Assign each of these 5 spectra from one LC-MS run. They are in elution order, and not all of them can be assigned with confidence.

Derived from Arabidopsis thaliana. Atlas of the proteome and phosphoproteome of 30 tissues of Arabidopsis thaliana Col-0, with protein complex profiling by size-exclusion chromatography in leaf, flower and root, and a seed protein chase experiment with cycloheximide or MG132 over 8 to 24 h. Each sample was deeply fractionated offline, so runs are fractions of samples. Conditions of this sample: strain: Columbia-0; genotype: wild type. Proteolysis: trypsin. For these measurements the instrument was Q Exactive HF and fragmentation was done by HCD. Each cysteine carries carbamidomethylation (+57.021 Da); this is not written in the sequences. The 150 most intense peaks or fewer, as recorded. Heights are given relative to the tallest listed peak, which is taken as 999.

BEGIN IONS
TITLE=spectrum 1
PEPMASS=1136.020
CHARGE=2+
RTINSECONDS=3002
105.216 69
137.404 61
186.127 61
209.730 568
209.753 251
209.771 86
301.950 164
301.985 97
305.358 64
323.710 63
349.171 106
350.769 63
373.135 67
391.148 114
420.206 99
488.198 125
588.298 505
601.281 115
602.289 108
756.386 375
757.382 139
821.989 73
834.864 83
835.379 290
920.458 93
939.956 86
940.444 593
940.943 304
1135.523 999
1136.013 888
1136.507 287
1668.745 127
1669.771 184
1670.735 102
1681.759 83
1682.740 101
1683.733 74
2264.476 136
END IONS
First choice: SSTDPLPEQEHEYPAPAASDK isolated at M+2
Confidence in the match: strong
Share of listed intensity explained: 22% | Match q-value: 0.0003 | Measured neutral mass: 2270.025 Da (M+2 peak)
Labelled peaks:
mz,ion
588.30,y6
756.39,y8
1668.75,y15
488.20,b5
601.28,b6
391.15,b4
602.29,b6 iso1
349.17,y3
420.21,y4
373.14,b4-H2O

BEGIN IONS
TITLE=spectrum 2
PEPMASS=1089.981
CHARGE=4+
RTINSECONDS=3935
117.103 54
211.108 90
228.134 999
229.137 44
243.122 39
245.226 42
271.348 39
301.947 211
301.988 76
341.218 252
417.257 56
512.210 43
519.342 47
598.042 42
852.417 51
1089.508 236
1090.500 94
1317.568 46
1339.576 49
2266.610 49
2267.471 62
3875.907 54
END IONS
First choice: LNLNTVCEEAQCPNIGECWN(+0.98)GGGDGVATATIMVLGDTCTR isolated at M+2
Confidence in the match: weak
Runners-up: VQIPGEGGNPDENM(+15.99)NATESASGALADSQKDEANSMEYDNRK isolated at M+1 (very weak); LNLN(+0.98)TVCEEAQCPNIGECWNGGGDGVATATIMVLGDTCTR isolated at M+2 (very weak); LNLNTVCEEAQCPN(+0.98)IGECWNGGGDGVATATIMVLGDTCTR isolated at M+2 (very weak)
Measured neutral mass: 4355.895 Da (M+2 peak)
Labelled peaks for the leading candidate:
mz,ion
228.13,b2
341.22,b3
211.11,b2-NH3
229.14,b2 iso1

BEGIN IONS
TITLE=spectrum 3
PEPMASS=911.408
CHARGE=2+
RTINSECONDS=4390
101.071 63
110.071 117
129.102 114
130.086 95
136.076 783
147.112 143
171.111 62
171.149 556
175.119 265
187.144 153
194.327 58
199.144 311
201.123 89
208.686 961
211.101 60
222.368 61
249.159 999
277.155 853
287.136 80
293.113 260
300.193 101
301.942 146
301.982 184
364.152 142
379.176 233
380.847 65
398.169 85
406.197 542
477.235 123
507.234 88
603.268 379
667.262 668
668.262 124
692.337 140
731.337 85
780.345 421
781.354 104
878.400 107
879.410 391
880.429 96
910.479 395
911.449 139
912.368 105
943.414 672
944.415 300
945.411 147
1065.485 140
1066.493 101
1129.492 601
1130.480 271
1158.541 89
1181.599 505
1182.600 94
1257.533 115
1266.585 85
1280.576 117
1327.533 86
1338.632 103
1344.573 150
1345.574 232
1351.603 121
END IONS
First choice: IYEASQWYICQGM(+15.99)R isolated at M+1
Confidence in the match: very strong
Share of listed intensity explained: 59% | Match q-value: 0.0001 | Measured neutral mass: 1820.801 Da (M+1 peak)
Labelled peaks:
mz,ion
249.16,a2
277.16,b2
136.08,immonium Y
943.41,y7
667.26,y5
1129.49,y8
406.20,b3
780.35,y6
879.41,y7-CH4SO
603.27,y5-CH4SO
944.42,y7 iso1
175.12,y1
293.11,internal YE
379.18,y3
1345.57,y10 iso1
1344.57,y10
945.41,y7 iso2
364.15,internal YEA
668.26,y5 iso1
477.24,b4
1280.58,y10-CH4SO
878.40,b7
781.35,y6 iso1
507.23,y4
287.14,internal ASQ
101.07,immonium Q

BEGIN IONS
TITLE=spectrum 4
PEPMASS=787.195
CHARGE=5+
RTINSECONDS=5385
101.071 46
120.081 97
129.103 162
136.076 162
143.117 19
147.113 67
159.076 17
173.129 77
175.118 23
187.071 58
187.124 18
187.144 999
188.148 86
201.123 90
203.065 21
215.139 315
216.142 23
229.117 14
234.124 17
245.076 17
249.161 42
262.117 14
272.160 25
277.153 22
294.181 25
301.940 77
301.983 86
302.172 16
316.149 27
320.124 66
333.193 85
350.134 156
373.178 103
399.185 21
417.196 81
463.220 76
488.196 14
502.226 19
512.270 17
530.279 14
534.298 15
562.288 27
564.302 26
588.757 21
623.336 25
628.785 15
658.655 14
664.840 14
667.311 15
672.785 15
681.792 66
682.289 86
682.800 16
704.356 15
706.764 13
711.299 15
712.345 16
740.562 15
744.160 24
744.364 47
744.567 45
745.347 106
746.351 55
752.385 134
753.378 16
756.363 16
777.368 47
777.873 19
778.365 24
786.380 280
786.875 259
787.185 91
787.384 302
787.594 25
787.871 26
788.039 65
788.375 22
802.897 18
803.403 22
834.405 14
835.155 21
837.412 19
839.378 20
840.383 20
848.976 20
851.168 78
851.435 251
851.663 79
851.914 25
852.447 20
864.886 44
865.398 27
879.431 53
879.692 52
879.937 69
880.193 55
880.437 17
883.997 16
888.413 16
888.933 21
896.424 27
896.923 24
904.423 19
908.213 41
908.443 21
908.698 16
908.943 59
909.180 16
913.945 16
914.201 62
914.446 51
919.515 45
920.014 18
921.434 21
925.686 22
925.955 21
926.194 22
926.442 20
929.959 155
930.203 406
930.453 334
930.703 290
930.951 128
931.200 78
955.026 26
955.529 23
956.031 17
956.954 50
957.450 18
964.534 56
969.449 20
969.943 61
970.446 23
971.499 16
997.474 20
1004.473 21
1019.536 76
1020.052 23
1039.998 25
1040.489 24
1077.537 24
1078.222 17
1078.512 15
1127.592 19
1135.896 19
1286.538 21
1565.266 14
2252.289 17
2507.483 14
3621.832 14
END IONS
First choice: TISDLGDEDYKHM(+15.99)LCVEAAAIERPITLKPGEEWK isolated at M+1
Confidence in the match: strong
Share of listed intensity explained: 30% | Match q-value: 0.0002 | Protein match: glucose-6-phosphate 1-epimerase (At5g57330, A0A178UC08) | Measured neutral mass: 3930.939 Da (M+1 peak)
Labelled peaks:
mz,ion
187.14,a2
215.14,b2
136.08,immonium Y
129.10,y1-H2O
745.35,y6
373.18,y6²⁺
188.15,a2 iso1
333.19,y2
417.20,b4
1019.54,y18²⁺
147.11,y1
746.35,y6 iso1
744.36,y32⁵⁺ iso1
919.52,y16²⁺
744.57,y32⁵⁺ iso2
316.15,internal ISD
955.03,y17²⁺
744.16,y32⁵⁺
216.14,b2 iso1
955.53,y17²⁺ iso1
399.19,b4-H2O
920.01,y16²⁺ iso1
512.27,b5-H2O
956.03,y17²⁺ iso2
884.00,y15²⁺
302.17,b3
530.28,b5

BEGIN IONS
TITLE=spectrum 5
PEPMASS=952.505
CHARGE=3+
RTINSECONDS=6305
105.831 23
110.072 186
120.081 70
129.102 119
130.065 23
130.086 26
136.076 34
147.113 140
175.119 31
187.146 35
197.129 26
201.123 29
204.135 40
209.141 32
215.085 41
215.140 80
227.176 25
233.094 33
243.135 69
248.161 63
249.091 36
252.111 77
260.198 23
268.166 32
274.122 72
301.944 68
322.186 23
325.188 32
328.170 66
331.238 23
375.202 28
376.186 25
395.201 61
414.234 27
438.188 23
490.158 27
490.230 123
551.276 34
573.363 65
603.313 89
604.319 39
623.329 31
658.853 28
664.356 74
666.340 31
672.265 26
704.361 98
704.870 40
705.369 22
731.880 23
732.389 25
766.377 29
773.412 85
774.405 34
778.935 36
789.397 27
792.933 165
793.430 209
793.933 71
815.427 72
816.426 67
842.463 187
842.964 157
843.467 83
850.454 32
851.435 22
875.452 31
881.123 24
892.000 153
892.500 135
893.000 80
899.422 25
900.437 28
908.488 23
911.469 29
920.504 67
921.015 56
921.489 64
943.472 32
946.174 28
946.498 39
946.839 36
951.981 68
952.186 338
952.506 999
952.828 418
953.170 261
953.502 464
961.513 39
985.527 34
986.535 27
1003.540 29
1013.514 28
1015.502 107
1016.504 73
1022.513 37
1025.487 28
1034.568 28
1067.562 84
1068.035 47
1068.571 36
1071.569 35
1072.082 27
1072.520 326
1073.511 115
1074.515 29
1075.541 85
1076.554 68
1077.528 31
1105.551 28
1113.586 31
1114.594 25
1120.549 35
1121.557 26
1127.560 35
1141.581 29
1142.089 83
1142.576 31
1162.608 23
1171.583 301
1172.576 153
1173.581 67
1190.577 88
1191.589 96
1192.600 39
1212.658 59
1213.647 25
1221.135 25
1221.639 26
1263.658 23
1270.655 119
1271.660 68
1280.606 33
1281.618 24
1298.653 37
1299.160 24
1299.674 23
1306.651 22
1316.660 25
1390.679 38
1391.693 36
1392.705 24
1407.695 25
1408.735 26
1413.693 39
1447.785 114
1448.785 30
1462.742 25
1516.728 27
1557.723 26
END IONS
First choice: ITAQGLEHAIAGTALHVVGPDDDIEAIK isolated at M+1
Confidence in the match: very strong
Share of listed intensity explained: 42% | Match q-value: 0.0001 | Measured neutral mass: 2854.493 Da (M+1 peak)
Labelled peaks:
mz,ion
1072.52,y10
1171.58,y11
793.43,b16²⁺ iso1
842.46,b17²⁺
110.07,immonium H
792.93,b16²⁺
842.96,b17²⁺ iso1
1172.58,y11 iso1
892.00,b18²⁺
147.11,y1
892.50,b18²⁺ iso1
1270.66,y12
129.10,y1-H2O
1447.79,b15
1015.50,y9
704.36,y13²⁺
1075.54,b22-NH3²⁺
1142.09,b23²⁺ iso1
843.47,b17²⁺ iso2
215.14,b2
893.00,b18²⁺ iso2
1016.50,y9 iso1
793.93,b16²⁺ iso2
243.14,internal LE
1271.66,y12 iso1
920.50,b19²⁺
1173.58,y11 iso2
573.36,y5
921.49,b9
1390.68,y13-NH3
1391.69,y13-NH3 iso1
1071.57,y21²⁺
187.15,a2
1127.56,y22-NH3²⁺
268.17,b3-H2O
850.45,b8
875.45,y17²⁺
623.33,b13-H2O²⁺
1448.79,b15 iso1
1141.58,b23²⁺
900.44,y8-H2O
658.85,b14-H2O²⁺
1034.57,b10
946.17,prec-H2O³⁺
414.23,b4
130.09,y1-NH3
1221.64,y24²⁺ iso1
197.13,b2-H2O
1407.70,y13
1221.14,y24²⁺
1392.71,y13-NH3 iso2
260.20,y2
1162.61,b12
1263.66,b13
331.24,y3
322.19,internal HAI